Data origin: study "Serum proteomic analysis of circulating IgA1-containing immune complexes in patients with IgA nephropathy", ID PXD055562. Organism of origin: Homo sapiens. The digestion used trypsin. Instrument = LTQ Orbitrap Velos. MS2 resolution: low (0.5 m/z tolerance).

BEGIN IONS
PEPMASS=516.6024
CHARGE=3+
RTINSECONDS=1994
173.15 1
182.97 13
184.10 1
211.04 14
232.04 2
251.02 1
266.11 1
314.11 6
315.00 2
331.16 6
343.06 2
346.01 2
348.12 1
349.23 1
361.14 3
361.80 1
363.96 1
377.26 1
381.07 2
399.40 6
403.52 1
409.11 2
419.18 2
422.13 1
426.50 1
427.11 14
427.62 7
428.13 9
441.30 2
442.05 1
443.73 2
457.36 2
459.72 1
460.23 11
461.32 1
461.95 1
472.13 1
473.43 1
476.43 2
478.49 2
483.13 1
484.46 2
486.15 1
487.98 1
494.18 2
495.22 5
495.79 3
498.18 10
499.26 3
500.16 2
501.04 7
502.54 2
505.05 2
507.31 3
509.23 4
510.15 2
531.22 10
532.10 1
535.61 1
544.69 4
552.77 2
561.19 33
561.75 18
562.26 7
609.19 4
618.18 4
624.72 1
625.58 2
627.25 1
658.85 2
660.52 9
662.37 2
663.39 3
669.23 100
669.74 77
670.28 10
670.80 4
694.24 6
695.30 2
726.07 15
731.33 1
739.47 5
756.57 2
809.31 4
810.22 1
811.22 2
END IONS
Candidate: PICLPSKDYAEVGR
How sure: confident, 99%
Mass error: +2.6 ppm
Explained intensity: 50%
Cleavages seen: 9 of 13
Protein's organism: Homo sapiens
Precursor neutral mass: 1546.785 Da
Residues the ladder does not order: C3-L4, P5-K7, G13-R14
Matched peaks:
669.23	y12++
561.19	y10++
726.07	y13++
427.11	b4
211.04	b2
182.97	a2
460.23	y4
531.22	y5
660.52	y12-H2O++
331.16	y3
694.24	y6
739.47	b7
809.31	y7
544.69	b10++
509.23	b9++
658.85	b12++
695.30	y6 13C
232.04	y2
461.32	y4 13C
532.10	y5 13C
810.22	y7 13C